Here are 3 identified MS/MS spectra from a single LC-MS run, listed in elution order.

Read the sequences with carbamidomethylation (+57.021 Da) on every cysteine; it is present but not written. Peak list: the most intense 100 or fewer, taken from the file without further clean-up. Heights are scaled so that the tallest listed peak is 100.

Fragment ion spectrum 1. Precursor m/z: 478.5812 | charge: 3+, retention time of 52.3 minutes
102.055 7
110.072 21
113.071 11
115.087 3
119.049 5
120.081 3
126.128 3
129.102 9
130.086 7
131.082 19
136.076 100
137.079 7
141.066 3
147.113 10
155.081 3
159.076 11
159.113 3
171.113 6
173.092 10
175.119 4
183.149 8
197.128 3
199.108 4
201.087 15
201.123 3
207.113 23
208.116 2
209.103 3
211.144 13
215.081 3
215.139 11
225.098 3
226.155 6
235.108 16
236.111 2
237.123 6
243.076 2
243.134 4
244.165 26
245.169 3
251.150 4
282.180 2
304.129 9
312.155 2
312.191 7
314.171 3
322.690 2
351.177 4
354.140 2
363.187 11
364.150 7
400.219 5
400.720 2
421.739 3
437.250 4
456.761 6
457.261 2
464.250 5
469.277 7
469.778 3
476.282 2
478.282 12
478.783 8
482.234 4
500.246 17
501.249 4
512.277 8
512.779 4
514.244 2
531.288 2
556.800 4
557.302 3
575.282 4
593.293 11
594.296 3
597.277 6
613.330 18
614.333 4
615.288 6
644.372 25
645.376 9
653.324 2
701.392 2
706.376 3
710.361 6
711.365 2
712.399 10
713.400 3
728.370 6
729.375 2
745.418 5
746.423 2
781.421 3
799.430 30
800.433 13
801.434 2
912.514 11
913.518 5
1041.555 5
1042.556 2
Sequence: GTYAELSVLHSEK - 0.99
Error: +1.4 ppm
Matched intensity: 64%
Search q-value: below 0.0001
Species: Dicentrarchus labrax
Measured neutral mass: 1432.722 Da
Assignments:
- Y immonium, 136.076
- y7, 799.430
- YA-CO internal, 207.113
- H immonium, 110.072
- a2, 131.082
- y5, 613.330
- y4, 500.246
- YA internal, 235.108
- AE internal, 201.087
- y7 13C, 800.433
- y3, 363.187
- b2, 159.076
- EL-CO internal, 215.139
- y8, 912.514
- y3-H2O++, 173.092
- y1, 147.113
- y6, 712.399
- y1-H2O, 129.102
- b3-H2O, 304.129
- y9-H2O++, 512.277
- YAE internal, 364.150
- Y immonium 13C, 137.079
- E immonium, 102.055
- y1-NH3, 130.086
- y8++, 456.761
- y8 13C, 913.518
- y7++, 400.219
- y9, 1041.555
- y5 13C, 614.333
- y4-H2O, 482.234
- y10++, 556.800
- EL internal, 243.134
- SVLH internal, 437.250
- LH internal, 251.150
- y9-H2O++ 13C, 512.779
- y4 13C, 501.249
- HS internal, 225.098
- b2-H2O, 141.066
- y7-H2O, 781.421
- LS internal, 201.123
- AEL internal, 314.171
- y10++ 13C, 557.302
- y6 13C, 713.400
- HSE internal, 354.140
- y7++ 13C, 400.720
- y7 13C2, 801.434
- y8++ 13C, 457.261
- y9 13C, 1042.556
- YA-CO internal 13C, 208.116
- YA internal 13C, 236.111

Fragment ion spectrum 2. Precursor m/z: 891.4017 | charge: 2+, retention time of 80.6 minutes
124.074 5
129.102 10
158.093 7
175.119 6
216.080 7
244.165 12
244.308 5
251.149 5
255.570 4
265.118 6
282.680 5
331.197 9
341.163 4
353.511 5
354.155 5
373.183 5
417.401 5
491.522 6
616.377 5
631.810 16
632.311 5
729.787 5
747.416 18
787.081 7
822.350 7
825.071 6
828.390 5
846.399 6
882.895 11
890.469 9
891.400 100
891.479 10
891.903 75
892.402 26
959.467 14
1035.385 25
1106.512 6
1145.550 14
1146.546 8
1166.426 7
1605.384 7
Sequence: CMLDRDEDMLITGGR - 0.90
Error: -1.0 ppm
Matched intensity: 62%
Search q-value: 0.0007
Measured neutral mass: 1780.789 Da
Assignments:
- parent++, 891.400
- parent++ 13C, 891.903
- parent++ 13C2, 892.402
- b8, 1035.385
- y7, 747.416
- y11++, 631.810
- parent-NH3++, 882.895
- b9, 1166.426
- y1-NH3, 158.093
- y10, 1106.512
- y1, 175.119
- y11++ 13C, 632.311
- y6, 616.377
- y4-NH3, 373.183

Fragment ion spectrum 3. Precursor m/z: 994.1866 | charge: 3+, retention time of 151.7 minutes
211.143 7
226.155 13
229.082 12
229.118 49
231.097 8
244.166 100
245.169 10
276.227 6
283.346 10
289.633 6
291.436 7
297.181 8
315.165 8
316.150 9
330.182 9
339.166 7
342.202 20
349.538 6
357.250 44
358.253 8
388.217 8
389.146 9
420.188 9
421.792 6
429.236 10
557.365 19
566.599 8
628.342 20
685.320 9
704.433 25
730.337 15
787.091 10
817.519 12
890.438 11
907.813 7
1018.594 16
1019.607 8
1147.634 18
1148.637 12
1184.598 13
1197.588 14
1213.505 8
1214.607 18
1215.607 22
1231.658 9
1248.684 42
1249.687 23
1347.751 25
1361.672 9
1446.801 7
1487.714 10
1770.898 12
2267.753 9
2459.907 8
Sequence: DLLSDWLDKQFGSQVTENSIFSILPK - 0.99
Error: +5.0 ppm
Matched intensity: 73%
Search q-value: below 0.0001
Species: Dicentrarchus labrax
Measured neutral mass: 2979.538 Da
Assignments:
- y2, 244.166
- b2, 229.118
- y3, 357.250
- y11, 1248.684
- y12, 1347.751
- y6, 704.433
- y11 13C, 1249.687
- b10 13C, 1215.607
- b3, 342.202
- y5, 557.365
- b10, 1214.607
- y10, 1147.634
- y9, 1018.594
- b6, 730.337
- b10-NH3, 1197.588
- y2-H2O, 226.155
- y7, 817.519
- y10 13C, 1148.637
- b4, 429.236
- b13-H2O, 1487.714
- y2 13C, 245.169
- b11, 1361.672
- SDW internal, 389.146
- QFGS internal, 420.188
- LSD internal, 316.150
- y11-NH3, 1231.658
- SQV internal, 315.165
- TE internal, 231.097
- y3 13C, 358.253
- LP internal, 211.143

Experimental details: The sample material stems from Dicentrarchus labrax. Conditions of this sample: material: liver; time: 85 days of feeding. Proteins were proteolysed with trypsin. Analysis was carried out on Q Exactive.